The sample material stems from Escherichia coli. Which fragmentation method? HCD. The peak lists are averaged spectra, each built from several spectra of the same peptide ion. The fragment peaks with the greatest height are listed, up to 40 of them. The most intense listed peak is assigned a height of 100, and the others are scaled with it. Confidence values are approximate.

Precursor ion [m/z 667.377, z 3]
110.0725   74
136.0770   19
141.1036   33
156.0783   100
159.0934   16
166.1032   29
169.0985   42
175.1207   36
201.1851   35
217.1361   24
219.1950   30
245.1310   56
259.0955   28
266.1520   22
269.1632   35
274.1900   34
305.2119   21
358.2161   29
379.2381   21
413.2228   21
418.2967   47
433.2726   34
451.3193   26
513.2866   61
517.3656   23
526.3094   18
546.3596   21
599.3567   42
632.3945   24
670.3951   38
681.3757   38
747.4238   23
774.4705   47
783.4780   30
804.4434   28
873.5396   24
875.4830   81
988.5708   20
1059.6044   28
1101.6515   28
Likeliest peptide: [iTRAQ8plex]-LVDN[Deamidated]GAIAFIPAPFLH
Reliability: 99%
Other possibilities: -
Formula: C89[13C]7H146N21[15N]O24 | Calculated mass: 1999.1086 Da | Explained intensity: 63% | Backbone bonds with an ion: 12 of 15 | Species: Escherichia coli
Labelled peaks:
110.0725   74 (imm H)
136.0770   19 (?)
141.1036   33 (internal PA-28)
156.0783   100 (y1)
159.0934   16 (?)
166.1032   29 (?)
169.0985   42 (internal PA)
175.1207   36 (?)
201.1851   35 (?)
217.1361   24 (internal PF-28)
219.1950   30 (?)
245.1310   56 (internal PF)
259.0955   28 (?)
266.1520   22 (internal PAP)
269.1632   35 (y2)
274.1900   34 (?)
305.2119   21 (cleaved tag)
358.2161   29 (internal FIP)
379.2381   21 (internal IPAP)
413.2228   21 (internal PAPF)
418.2967   47 (b1)
433.2726   34 (?)
451.3193   26 (?)
513.2866   61 (y4)
517.3656   23 (b2)
526.3094   18 (internal PAPFL)
546.3596   21 (?)
599.3567   42 (?)
632.3945   24 (b3)
670.3951   38 (?)
681.3757   38 (y6)
747.4238   23 (b4)
774.4705   47 (?)
783.4780   30 (?)
804.4434   28 (b5)
873.5396   24 (?)
875.4830   81 (b6)
988.5708   20 (b7)
1059.6044   28 (b8)
1101.6515   28 (?)